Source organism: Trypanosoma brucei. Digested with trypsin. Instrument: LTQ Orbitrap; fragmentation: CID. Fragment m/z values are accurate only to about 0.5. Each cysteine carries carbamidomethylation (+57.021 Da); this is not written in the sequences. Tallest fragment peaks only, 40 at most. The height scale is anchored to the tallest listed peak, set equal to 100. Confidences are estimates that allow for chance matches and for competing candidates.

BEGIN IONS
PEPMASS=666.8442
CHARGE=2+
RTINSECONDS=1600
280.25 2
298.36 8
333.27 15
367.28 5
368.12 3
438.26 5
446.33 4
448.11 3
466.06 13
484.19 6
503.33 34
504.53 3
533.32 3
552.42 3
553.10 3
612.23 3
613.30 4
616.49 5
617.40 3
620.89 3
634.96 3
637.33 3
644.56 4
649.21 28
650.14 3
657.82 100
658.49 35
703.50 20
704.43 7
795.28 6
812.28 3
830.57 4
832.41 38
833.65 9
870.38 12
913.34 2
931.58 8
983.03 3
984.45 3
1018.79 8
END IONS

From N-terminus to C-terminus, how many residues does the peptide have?
13 residues in total.

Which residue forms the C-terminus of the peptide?
R (arginine).

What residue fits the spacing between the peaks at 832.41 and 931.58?
The observed gap, 99.17, agrees with the residue mass of valine (V), 99.07.

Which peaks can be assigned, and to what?
333.27,y3 +TGR
446.33,y4 +L
503.33,y5 +G
616.49,y6 +L
703.50,y7 +S
832.41,y8 +E
931.58,y9 +V
830.57,b8
298.36,b3-NH3
484.19,b5-NH3
613.30,b6-NH3
870.38,b9-NH3
657.82,prec-H2O(2+)
704.43,y7 M+1

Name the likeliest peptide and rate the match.
QGESVESLGLTGR
Match probability: 0.99

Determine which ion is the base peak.
The ion prec-H2O(2+) accounts for m/z 657.82: the whole peptide after loss of water.